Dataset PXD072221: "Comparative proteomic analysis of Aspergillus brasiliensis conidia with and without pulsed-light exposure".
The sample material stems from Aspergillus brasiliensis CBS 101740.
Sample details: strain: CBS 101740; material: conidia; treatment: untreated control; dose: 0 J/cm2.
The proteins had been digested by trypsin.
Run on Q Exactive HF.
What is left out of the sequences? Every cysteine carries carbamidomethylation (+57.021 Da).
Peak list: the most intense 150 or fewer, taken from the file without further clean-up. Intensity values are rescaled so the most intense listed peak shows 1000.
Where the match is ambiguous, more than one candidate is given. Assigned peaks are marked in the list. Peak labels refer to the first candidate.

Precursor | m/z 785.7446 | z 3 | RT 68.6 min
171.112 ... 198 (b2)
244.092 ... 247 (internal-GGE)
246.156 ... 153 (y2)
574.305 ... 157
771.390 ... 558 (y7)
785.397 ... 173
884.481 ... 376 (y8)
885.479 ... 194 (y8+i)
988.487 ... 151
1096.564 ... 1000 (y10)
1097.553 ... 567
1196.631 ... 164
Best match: IGGEGALSAEFKVPDLPTPTEAR
Chance of being right: 0.60